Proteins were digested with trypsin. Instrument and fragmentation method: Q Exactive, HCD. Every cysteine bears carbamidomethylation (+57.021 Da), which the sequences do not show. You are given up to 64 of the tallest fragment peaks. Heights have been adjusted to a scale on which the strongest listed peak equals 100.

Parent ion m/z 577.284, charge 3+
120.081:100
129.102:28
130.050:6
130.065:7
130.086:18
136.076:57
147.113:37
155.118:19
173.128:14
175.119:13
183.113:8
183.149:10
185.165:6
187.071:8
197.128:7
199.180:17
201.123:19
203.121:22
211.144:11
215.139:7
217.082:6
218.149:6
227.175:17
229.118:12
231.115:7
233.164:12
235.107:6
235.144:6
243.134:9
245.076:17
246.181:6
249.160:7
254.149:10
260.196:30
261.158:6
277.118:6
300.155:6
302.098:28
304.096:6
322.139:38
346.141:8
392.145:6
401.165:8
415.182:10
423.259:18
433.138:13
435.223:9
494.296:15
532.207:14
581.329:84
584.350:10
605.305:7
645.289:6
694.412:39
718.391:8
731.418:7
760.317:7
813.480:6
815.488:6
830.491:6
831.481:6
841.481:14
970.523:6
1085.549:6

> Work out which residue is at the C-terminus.
That is lysine (K).

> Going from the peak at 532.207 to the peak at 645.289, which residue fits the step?
The match is leucine or isoleucine (L/I): gap 113.082, residue mass 113.084.

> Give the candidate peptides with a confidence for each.
VMDGEIDEFISAYLK, probability 99%

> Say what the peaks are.
120.081 → imm(F)
129.102 → y1-H2O+
130.086 → y1-NH3+
136.076 → imm(Y)
147.113 → y1+
173.128 → IS-CO internal
183.113 → IS-H2O internal
187.071 → GE internal
201.123 → IS internal
203.121 → a2+
215.139 → EI-CO internal
217.082 → DE-CO internal
229.118 → ID internal
231.115 → b2+
233.164 → FI-CO internal
235.107 → AY internal
243.134 → EI internal
245.076 → DE internal
260.196 → y2+
261.158 → FI internal
277.118 → EF internal
300.155 → GEI internal
302.098 → DGE internal
304.096 → MDG internal
322.139 → SAY internal
346.141 → b3+
392.145 → DEF internal
415.182 → DGEI internal
423.259 → y3+
433.138 → MDGE internal
435.223 → ISAY internal
494.296 → y4+
532.207 → b5+
581.329 → y5+
645.289 → b6+
694.412 → y6+
760.317 → b7+
841.481 → y7+
970.523 → y8+
1085.549 → y9+

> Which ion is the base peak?
m/z 120.081 represents imm(F), namely the immonium ion of phenylalanine.

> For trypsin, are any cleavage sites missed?
The peptide contains none.

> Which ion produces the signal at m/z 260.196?
m/z 260.196 is due to y2+, that is, the last 2 residues (LK), charge 1+.

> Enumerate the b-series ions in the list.
b2, b3, b5, b6 and b7.